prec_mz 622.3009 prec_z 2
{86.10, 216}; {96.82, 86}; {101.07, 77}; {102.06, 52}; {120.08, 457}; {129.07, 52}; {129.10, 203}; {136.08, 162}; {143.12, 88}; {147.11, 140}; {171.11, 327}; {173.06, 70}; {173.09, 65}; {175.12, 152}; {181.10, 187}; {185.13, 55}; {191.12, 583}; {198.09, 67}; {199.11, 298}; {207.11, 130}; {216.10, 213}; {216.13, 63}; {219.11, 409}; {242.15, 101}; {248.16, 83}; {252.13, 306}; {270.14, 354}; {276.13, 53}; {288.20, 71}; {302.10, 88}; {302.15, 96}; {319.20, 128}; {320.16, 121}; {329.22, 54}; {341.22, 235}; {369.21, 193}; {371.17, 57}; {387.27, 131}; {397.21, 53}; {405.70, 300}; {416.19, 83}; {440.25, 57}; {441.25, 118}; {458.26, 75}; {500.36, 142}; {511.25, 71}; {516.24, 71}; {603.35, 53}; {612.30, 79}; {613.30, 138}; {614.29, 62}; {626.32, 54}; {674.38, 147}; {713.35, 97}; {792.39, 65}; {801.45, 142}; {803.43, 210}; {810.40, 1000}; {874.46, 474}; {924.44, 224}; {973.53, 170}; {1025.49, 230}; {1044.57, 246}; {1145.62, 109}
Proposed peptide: AFTNPTTNSYK
Match confidence: high, 99%
Could also be: -
Modified residues: none
Chemical formula: C55H82N14O19
Error: -0.7 ppm
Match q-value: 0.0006
Observed mass: 1242.587 Da
Marked peaks: y1 (147.11); y3 (397.21); y4 (511.25); y5 (612.30); y6 (713.35); y7 (810.40); y7 2+ (405.70); y8 (924.44); y9 (1025.49); b2 (219.11); b3 (320.16); y1-H2O (129.10); y7-H2O (792.39); b3-H2O (302.15); b4-H2O (416.19); b6-H2O (614.29); a2 (191.12); p-H2O 2+ (613.30); int(PT-CO) (171.11); int(PT-H2O) (181.10); int(TN-H2O) (198.09); int(PT) (199.11); int(TN) (216.10); immonium F (120.08); immonium Y (136.08)

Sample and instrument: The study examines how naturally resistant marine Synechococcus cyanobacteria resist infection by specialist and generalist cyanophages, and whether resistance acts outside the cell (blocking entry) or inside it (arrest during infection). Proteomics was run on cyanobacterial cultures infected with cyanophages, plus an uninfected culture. Protease: trypsin. Instrument: Q Exactive (fragmentation by HCD).